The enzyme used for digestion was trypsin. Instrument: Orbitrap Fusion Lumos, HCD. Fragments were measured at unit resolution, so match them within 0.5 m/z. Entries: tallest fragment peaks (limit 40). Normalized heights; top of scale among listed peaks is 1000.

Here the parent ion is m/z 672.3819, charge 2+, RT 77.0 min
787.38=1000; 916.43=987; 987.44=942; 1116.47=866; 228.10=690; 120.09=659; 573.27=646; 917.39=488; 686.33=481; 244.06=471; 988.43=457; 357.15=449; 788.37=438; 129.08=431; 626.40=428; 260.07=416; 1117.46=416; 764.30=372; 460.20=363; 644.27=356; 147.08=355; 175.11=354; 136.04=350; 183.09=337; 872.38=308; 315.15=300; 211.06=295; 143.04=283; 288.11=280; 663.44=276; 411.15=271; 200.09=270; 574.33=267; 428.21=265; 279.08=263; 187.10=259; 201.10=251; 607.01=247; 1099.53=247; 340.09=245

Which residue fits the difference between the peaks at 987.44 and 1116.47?
They sit 129.03 apart, and that matches glutamate (E) (residue mass 129.04).

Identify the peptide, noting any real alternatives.
1. LNEAETLLTALR, near certain

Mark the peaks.
175.11 is y1+ | 288.11 is y2+ | 460.20 is y4+ | 573.27 is y5+ | 686.33 is y6+ | 787.38 is y7+ | 916.43 is y8+ | 987.44 is y9+ | 1116.47 is y10+ | 228.10 is b2+ | 357.15 is b3+ | 428.21 is b4+ | 1099.53 is y10-NH3+ | 607.01 is y11-H2O++ | 211.06 is b2-NH3+ | 340.09 is b3-NH3+ | 411.15 is b4-NH3+ | 200.09 is a2+ | 663.44 is precursor-H2O++ | 574.33 is y5+ isotope | 788.37 is y7+ isotope | 917.39 is y8+ isotope | 988.43 is y9+ isotope | 1117.46 is y10+ isotope